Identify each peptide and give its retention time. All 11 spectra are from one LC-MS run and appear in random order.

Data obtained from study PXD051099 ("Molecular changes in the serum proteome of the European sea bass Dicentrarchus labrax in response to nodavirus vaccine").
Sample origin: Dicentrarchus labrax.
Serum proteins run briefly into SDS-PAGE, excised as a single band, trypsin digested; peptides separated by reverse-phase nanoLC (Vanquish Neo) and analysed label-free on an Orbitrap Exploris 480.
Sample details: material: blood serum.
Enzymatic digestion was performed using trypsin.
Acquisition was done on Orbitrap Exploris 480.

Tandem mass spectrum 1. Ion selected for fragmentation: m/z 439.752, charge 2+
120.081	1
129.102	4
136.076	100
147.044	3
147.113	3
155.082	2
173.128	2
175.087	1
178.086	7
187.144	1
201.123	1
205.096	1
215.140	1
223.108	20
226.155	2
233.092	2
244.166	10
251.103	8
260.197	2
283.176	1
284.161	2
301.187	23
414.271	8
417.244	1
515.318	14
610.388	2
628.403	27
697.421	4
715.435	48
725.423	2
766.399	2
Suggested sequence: YSLTIGPK
Certainty: 99%
Next best: -
Fragment ions:
y1+ 147.113
y2+ 244.166
y3+ 301.187
y4+ 414.271
y5+ 515.318
y6+ 628.403
y7+ 715.435
b2+ 251.103
y1-H2O+ 129.102
y2-H2O+ 226.155
y3-H2O+ 283.176
y3-NH3+ 284.161
y6-H2O+ 610.388
y7-H2O+ 697.421
b2-H2O+ 233.092
a2+ 223.108
internal-GP 155.082
internal-SL-CO 173.128
internal-LT-CO 187.144
internal-SL 201.123
internal-LT 215.140
immonium Y 136.076
Retention time: 42.4 min

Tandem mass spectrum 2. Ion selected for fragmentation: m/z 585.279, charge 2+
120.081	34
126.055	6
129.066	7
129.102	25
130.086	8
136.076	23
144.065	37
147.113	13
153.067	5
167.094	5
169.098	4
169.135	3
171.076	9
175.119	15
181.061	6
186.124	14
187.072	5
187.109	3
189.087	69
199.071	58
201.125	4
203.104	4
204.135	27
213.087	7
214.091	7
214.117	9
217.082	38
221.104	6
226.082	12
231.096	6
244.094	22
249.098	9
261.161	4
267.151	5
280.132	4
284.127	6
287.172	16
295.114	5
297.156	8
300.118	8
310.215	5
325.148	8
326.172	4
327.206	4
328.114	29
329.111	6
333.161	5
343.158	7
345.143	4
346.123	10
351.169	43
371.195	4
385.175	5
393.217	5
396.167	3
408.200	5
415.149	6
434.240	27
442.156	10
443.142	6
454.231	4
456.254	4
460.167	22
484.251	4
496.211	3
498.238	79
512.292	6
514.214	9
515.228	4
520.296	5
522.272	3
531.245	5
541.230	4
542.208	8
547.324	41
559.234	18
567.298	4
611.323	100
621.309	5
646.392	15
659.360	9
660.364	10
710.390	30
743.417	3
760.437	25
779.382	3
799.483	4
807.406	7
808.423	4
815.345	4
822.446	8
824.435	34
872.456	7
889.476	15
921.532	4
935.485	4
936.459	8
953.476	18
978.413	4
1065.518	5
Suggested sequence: DTENVLFM[Oxidation]GK
Certainty: 99%
Next best: -
Fragment ions:
y1+ 147.113
y2+ 204.135
y3+ 351.169
y4+ 498.238
y5+ 611.323
y6+ 710.390
y7+ 824.435
y8+ 953.476
b2+ 217.082
b3+ 346.123
b4+ 460.167
b5+ 559.234
y1-H2O+ 129.102
y1-NH3+ 130.086
y2-H2O+ 186.124
y2-NH3+ 187.109
y3-CH4SO+ 287.172
y3-H2O+ 333.161
y4-CH4SO+ 434.240
y5-CH4SO+ 547.324
y6-CH4SO+ 646.392
y7-CH4SO+ 760.437
y7-NH3+ 807.406
y8-CH4SO+ 889.476
b2-H2O+ 199.071
b3-H2O+ 328.114
b4-H2O+ 442.156
b4-NH3+ 443.142
b5-H2O+ 541.230
b5-NH3+ 542.208
a2+ 189.087
a5+ 531.245
internal-TE-CO 203.104
internal-TE-H2O 213.087
internal-NV 214.117
internal-EN-H2O 226.082
internal-TE 231.096
internal-EN 244.094
internal-LF 261.161
internal-ENV-H2O 325.148
internal-ENV 343.158
internal-TEN 345.143
immonium F 120.081
Retention time: 50.0 min

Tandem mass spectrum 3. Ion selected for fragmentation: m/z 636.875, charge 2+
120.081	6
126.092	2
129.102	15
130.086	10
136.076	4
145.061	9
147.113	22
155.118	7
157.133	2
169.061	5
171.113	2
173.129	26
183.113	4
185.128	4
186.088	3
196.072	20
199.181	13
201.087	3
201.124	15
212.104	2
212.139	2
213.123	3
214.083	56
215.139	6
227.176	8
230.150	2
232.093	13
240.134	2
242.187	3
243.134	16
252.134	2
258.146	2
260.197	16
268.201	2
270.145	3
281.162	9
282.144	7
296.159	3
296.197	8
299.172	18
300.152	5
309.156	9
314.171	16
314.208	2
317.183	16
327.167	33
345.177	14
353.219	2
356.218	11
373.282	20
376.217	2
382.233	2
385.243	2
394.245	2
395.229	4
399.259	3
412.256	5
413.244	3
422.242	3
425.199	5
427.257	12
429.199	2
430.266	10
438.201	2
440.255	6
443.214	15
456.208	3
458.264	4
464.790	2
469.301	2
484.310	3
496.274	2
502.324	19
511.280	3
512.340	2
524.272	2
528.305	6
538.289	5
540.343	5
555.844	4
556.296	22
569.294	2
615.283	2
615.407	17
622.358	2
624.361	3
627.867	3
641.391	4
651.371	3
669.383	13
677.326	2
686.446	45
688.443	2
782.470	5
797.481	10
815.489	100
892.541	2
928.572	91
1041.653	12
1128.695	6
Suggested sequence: GSSLLEALELLK
Certainty: 99%
Next best: -
Fragment ions:
y1+ 147.113
y2+ 260.197
y3+ 373.282
y4+ 502.324
y5+ 615.407
y6+ 686.446
y7+ 815.489
y8+ 928.572
y8++ 464.790
y9+ 1041.653
y10+ 1128.695
b2+ 145.061
b3+ 232.093
b4+ 345.177
b5+ 458.264
y1-H2O+ 129.102
y1-NH3+ 130.086
y2-H2O+ 242.187
y4-H2O+ 484.310
y7-H2O+ 797.481
y10-H2O++ 555.844
b3-H2O+ 214.083
b4-H2O+ 327.167
b5-H2O+ 440.255
b6-H2O+ 569.294
a4+ 317.183
a5+ 430.266
precursor-H2O++ 627.867
internal-AL-CO 157.133
internal-SL-CO 173.129
internal-SL-H2O 183.113
internal-AL 185.128
internal-LL-CO 199.181
internal-EA 201.087
internal-SL 201.124
internal-LE-CO 215.139
internal-LL 227.176
internal-LE 243.134
internal-LEA-H2O 296.159
internal-SLL-H2O 296.197
internal-LEA 314.171
internal-SLL 314.208
internal-LLE 356.218
internal-LLEA 427.257
internal-EALE 443.214
internal-LELL 469.301
Retention time: 98.8 min

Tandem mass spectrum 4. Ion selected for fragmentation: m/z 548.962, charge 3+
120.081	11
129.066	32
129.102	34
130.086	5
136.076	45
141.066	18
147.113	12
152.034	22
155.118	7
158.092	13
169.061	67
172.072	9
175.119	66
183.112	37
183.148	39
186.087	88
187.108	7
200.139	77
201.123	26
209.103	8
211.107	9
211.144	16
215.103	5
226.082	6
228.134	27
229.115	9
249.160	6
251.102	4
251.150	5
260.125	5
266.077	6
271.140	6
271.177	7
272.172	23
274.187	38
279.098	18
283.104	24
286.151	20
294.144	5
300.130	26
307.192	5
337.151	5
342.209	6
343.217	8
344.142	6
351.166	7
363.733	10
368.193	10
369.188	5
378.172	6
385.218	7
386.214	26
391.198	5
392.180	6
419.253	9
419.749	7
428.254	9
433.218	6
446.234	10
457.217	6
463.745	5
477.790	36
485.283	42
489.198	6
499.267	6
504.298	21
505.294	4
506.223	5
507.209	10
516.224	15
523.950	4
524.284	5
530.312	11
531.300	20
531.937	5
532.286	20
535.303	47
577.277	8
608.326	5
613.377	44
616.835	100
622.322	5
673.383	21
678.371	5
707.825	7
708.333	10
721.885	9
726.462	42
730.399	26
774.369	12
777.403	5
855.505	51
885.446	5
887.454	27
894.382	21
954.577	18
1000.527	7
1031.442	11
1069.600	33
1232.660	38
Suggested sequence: GQNIYDVELKVNPR
Certainty: 99%
Next best: -
Fragment ions:
y1+ 175.119
y2+ 272.172
y3+ 386.214
y4+ 485.283
y5+ 613.377
y5++ 307.192
y6+ 726.462
y6++ 363.733
y7+ 855.505
y7++ 428.254
y8+ 954.577
y8++ 477.790
y9+ 1069.600
y9++ 535.303
y10+ 1232.660
y10++ 616.835
y11++ 673.383
y12++ 730.399
b2+ 186.087
b3+ 300.130
y3-NH3+ 369.188
y7-H2O++ 419.253
y10-NH3++ 608.326
y12-NH3++ 721.885
b2-NH3+ 169.061
b3-NH3+ 283.104
a2+ 158.092
internal-DV-CO 187.108
internal-NI-CO 200.139
internal-DV 215.103
internal-NI 228.134
internal-YD-CO 251.102
internal-YD 279.098
internal-NIY 391.198
internal-IYD 392.180
internal-NIYD 506.223
internal-YDVE 507.209
immonium Y 136.076
Likely also present: EVGNVLHGEMMGDVR, charge 3, m/z 548.26; its peaks: y2+ 274.187, y4+ 446.234, y5+ 577.277, y8+ 894.382, y9+ 1031.442
Retention time: 49.0 min

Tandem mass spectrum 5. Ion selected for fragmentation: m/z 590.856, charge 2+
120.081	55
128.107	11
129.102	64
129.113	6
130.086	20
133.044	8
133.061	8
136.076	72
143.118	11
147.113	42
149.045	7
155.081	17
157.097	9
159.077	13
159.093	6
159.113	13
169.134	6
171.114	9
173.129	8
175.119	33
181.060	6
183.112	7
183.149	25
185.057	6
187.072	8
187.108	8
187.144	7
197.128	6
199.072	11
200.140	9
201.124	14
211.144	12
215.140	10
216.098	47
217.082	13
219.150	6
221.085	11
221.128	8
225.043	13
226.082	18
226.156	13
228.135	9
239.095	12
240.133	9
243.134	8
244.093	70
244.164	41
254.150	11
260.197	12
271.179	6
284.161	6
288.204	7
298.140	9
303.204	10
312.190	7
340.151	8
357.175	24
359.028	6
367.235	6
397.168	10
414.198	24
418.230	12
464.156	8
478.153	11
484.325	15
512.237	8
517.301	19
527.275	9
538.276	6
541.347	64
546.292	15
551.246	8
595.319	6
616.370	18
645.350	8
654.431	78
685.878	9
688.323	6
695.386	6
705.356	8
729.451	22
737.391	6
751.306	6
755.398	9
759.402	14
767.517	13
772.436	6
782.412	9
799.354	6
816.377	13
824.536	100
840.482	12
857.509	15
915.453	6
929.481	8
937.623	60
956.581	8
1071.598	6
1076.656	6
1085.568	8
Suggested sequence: NELGILGPVIR
Certainty: 99%
Next best: -
Fragment ions:
y1+ 175.119
y2+ 288.204
y4+ 484.325
y5+ 541.347
y5++ 271.179
y6+ 654.431
y7+ 767.517
y8+ 824.536
y9+ 937.623
b2+ 244.093
b3+ 357.175
b4+ 414.198
b2-H2O+ 226.082
b3-NH3+ 340.151
b4-NH3+ 397.168
a2+ 216.098
internal-GPV 254.150
internal-LGPV 367.235
immonium R 129.113
Retention time: 73.7 min

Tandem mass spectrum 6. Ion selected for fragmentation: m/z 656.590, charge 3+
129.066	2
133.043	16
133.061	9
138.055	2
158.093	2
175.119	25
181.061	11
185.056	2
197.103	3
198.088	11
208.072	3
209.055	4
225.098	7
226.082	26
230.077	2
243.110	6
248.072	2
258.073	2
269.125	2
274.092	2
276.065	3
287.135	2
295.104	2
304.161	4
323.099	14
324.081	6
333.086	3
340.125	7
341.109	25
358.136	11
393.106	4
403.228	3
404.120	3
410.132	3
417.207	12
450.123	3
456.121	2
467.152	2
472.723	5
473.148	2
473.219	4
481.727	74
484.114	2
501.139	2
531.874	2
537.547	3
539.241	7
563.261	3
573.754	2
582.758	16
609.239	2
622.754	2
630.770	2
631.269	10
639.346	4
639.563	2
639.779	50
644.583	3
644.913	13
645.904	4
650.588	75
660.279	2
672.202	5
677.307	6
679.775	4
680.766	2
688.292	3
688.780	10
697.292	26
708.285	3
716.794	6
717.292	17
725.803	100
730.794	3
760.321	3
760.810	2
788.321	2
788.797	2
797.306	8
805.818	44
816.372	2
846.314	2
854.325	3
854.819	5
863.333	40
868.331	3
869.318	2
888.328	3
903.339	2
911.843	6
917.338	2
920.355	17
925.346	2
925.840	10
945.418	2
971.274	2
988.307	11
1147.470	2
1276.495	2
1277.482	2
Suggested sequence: QNDC[Carbamidomethyl]GDNSDERNC[Carbamidomethyl]VER
Certainty: 99%
Next best: -
Fragment ions:
y1+ 175.119
y2+ 304.161
y3+ 403.228
y4+ 563.261
y5+ 677.307
y6++ 417.207
y7++ 481.727
y8++ 539.241
y9++ 582.758
y10++ 639.779
y11++ 697.292
y12++ 725.803
y13++ 805.818
y13+++ 537.547
y14++ 863.333
y15++ 920.355
b2+ 243.110
b3+ 358.136
y1-NH3+ 158.093
y2-NH3+ 287.135
y5-NH3+ 660.279
y6-NH3+ 816.372
y7-NH3+ 945.418
y7-H2O++ 472.723
y7-NH3++ 473.219
y9-NH3+ 1147.470
y9-H2O++ 573.754
y10-H2O++ 630.770
y10-NH3++ 631.269
y11-H2O++ 688.292
y11-NH3++ 688.780
y12-H2O++ 716.794
y12-NH3++ 717.292
y13-NH3++ 797.306
y14-H2O++ 854.325
y14-NH3++ 854.819
y15-NH3++ 911.843
b2-H2O+ 225.098
b2-NH3+ 226.082
b3-H2O+ 340.125
b3-NH3+ 341.109
b4-NH3+ 501.139
b6-H2O+ 672.202
b9-H2O+ 988.307
b15-H2O++ 888.328
precursor-H2O+++ 650.588
internal-ND 230.077
internal-DC[Carbamidomethyl]-CO 248.072
internal-DC[Carbamidomethyl] 276.065
internal-DC[Carbamidomethyl]G 333.086
immonium C(cam) 133.043
Retention time: 14.4 min

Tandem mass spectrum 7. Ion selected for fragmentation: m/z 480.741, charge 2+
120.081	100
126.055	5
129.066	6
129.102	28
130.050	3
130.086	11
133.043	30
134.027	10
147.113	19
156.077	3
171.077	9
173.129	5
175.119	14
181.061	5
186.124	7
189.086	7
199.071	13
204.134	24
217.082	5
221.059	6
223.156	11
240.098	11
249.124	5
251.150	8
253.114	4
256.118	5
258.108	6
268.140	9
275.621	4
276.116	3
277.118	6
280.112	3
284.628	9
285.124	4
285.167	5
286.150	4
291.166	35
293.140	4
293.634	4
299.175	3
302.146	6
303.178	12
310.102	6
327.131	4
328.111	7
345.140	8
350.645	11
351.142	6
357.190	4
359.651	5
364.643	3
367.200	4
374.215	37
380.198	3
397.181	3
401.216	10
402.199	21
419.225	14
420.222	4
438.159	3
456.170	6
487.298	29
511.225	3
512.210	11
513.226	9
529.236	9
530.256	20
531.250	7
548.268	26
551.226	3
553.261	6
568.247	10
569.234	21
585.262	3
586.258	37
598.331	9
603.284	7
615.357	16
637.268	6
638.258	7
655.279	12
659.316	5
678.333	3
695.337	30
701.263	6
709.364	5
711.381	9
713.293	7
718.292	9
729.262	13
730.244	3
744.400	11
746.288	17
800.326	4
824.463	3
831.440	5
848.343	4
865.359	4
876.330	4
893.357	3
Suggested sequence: ESEQLAQR
Certainty: 99%
Next best: -
Fragment ions:
y1+ 175.119
y2+ 303.178
y3+ 374.215
y4+ 487.298
y5+ 615.357
y6+ 744.400
y7+ 831.440
b2+ 217.082
y2-H2O+ 285.167
y2-NH3+ 286.150
y3-NH3+ 357.190
y5-NH3+ 598.331
b2-H2O+ 199.071
b3-H2O+ 328.111
b4-H2O+ 456.170
a2+ 189.086
Retention time: 16.0 min

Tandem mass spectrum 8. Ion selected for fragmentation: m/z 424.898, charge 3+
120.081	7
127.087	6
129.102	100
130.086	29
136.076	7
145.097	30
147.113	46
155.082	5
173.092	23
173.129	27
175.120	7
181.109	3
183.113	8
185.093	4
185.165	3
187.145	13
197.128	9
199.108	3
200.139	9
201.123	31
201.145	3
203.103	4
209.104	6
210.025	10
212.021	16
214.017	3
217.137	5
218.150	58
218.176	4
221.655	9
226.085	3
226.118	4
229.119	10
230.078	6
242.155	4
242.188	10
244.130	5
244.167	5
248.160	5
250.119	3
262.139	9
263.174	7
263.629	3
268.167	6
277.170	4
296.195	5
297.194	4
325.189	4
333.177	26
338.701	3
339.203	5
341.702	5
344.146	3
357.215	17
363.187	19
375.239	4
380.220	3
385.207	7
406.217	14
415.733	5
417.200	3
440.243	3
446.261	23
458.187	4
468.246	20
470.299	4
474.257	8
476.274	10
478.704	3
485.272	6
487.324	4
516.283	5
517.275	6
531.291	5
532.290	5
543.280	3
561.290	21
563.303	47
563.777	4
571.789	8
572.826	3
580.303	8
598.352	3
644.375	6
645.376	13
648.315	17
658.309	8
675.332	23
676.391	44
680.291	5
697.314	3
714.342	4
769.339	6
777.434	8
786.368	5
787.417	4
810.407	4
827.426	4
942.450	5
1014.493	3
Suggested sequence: LKDLQNDLDAK
Certainty: 99%
Next best: -
Fragment ions:
y1+ 147.113
y2+ 218.150
y3+ 333.177
y4+ 446.261
y5+ 561.290
y6+ 675.332
y10++ 580.303
b2+ 242.188
b3+ 357.215
b4+ 470.299
b5+ 598.352
b7+ 827.426
y1-H2O+ 129.102
y1-NH3+ 130.086
y2-H2O+ 200.139
y2-NH3+ 201.123
y5-H2O+ 543.280
y6-NH3+ 658.309
y7-NH3+ 786.368
y10-NH3++ 571.789
b3-H2O+ 339.203
b7-NH3+ 810.407
internal-DLD 344.146
internal-NDLD 458.187
internal-KDLQ 485.272
Retention time: 28.5 min

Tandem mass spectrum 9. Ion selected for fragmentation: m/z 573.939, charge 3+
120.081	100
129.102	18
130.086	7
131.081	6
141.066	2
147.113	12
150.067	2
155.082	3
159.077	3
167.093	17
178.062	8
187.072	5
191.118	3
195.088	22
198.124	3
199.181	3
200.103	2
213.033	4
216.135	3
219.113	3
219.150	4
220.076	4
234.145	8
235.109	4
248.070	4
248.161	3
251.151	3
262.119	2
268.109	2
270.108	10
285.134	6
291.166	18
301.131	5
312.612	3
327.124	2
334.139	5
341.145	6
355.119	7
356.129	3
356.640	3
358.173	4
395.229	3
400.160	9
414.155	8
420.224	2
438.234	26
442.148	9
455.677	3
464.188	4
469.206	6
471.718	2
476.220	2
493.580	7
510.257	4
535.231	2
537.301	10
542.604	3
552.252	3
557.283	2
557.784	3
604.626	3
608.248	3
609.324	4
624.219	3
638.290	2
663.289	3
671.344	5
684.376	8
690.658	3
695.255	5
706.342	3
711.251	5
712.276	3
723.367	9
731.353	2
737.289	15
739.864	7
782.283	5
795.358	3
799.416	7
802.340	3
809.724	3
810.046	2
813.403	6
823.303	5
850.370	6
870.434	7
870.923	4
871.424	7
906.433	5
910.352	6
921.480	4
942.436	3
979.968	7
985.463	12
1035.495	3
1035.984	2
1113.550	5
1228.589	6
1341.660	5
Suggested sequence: HYYSGEIFNVDFTK
Certainty: 99%
Next best: -
Fragment ions:
y1+ 147.113
y2+ 248.161
y3+ 395.229
y4+ 510.257
y5+ 609.324
y6+ 723.367
y7+ 870.434
b2+ 301.131
b3+ 464.188
b5+ 608.248
b6+ 737.289
b7+ 850.370
b11++ 663.289
y1-H2O+ 129.102
y1-NH3+ 130.086
y6-NH3+ 706.342
immonium F 120.081
Retention time: 66.7 min

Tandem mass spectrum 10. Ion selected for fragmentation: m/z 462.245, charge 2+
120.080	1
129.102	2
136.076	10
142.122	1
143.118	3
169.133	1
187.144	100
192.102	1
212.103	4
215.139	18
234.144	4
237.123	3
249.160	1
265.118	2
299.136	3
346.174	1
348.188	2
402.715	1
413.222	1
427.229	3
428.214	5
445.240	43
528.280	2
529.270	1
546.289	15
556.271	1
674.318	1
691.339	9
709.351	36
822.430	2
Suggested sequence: TLYTPNSK
Certainty: 99%
Next best: -
Fragment ions:
y2+ 234.144
y3+ 348.188
y4+ 445.240
y5+ 546.289
y6+ 709.351
y7+ 822.430
b2+ 215.139
y1-H2O+ 129.102
y4-H2O+ 427.229
y4-NH3+ 428.214
y5-H2O+ 528.280
y6-H2O+ 691.339
y6-H2O++ 346.174
y7-H2O++ 402.715
a2+ 187.144
internal-PN 212.103
internal-YT-CO 237.123
internal-YT 265.118
internal-PNS 299.136
immonium Y 136.076
Retention time: 22.6 min

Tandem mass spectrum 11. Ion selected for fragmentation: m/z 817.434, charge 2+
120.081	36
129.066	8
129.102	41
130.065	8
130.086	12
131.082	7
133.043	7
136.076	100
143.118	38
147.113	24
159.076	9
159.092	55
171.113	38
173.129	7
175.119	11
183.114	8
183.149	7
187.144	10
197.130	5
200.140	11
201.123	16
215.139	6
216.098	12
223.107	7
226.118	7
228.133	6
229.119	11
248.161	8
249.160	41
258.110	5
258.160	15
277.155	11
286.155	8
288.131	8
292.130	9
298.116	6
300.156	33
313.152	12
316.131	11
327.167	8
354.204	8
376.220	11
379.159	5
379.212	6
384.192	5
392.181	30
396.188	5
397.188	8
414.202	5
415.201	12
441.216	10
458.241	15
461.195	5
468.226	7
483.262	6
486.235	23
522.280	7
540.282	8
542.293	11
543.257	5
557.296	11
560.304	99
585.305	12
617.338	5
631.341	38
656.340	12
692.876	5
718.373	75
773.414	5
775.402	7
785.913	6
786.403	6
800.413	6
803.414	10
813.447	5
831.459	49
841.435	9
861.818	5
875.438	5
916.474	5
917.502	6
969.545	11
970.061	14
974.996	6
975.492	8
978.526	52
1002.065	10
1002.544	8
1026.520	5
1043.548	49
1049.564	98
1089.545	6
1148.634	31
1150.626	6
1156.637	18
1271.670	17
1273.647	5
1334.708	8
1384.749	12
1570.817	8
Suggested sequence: GLEWVAFISAPSGATK
Certainty: 99%
Next best: -
Fragment ions:
y1+ 147.113
y2+ 248.161
y4+ 376.220
y6+ 560.304
y7+ 631.341
y8+ 718.373
y9+ 831.459
y10+ 978.526
y11+ 1049.564
y12+ 1148.634
y13+ 1334.708
b2+ 171.113
b3+ 300.156
b4+ 486.235
b5+ 585.305
b6+ 656.340
b7+ 803.414
y1-H2O+ 129.102
y1-NH3+ 130.086
y6-H2O+ 542.293
y9-H2O+ 813.447
b4-H2O+ 468.226
a2+ 143.118
a4+ 458.241
internal-GA 129.066
internal-SA-CO 131.082
internal-SA 159.076
internal-IS-CO 173.129
internal-IS-H2O 183.114
internal-IS 201.123
internal-SGA 216.098
internal-WV-CO 258.160
internal-WV 286.155
internal-APSG 313.152
internal-EW 316.131
internal-EWV-H2O 397.188
internal-PSGAT 414.202
internal-EWV 415.201
immonium F 120.081
immonium W 159.092
Retention time: 91.3 min